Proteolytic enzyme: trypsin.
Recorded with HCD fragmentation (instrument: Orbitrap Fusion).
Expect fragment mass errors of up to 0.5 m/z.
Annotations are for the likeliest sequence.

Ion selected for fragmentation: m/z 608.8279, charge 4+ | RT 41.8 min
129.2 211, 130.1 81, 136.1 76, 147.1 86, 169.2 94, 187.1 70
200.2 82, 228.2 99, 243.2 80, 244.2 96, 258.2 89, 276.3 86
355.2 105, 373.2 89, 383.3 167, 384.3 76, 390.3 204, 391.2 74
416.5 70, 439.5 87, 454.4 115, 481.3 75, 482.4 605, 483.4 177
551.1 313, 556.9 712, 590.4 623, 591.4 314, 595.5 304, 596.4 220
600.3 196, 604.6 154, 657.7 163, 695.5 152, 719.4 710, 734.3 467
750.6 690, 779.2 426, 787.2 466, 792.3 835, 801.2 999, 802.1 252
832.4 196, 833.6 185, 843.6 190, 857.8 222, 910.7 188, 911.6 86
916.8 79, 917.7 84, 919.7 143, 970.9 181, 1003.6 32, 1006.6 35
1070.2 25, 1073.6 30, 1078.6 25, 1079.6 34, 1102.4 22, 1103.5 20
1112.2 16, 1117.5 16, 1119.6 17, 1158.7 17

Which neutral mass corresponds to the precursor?
Applying (m/z − 1.00728) × 4 yields 2431.282 Da.

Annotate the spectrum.
ion	m/z
y1 +K	147.1
y2 +E	276.3
y3 +N	390.3
y5 +SI	590.4
y6 +E	719.4
y7 +L	832.4
y10 +EGT	1119.6
y17++	919.7
b3 +RIL	383.3
b4 +V	482.4
b5 +L	595.5
b11++	600.3
b12++ +N	657.7
b14++ +EG	750.6
b15++ +T	801.2
b16++ +L	857.8
y2-H2O	258.2
y3-NH3	373.2
y17-H2O++	910.7
b20-H2O++	1070.2
a4	454.4
a1 or y1-H2O	129.2
b6++ or a3	355.2
precursor-H2O++++	604.6
imm Y	136.1
y3 isotope	391.2
b4 isotope	483.4
y5 isotope	591.4

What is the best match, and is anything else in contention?
RILVLNGGYRGNEGTLESINEK
P(correct): 99%

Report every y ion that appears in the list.
y1, y2, y3, y5, y6, y7, y10 and y17.

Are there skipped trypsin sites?
The enzyme failed to cut after R1 and R10, giving a count of 2.

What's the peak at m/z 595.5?
m/z 595.5 = b5; the first 5 residues (RILVL), charge 1+.

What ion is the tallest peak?
m/z 801.2: b15++, the first 15 residues (RILVLNGGYRGNEGT), charge 2+.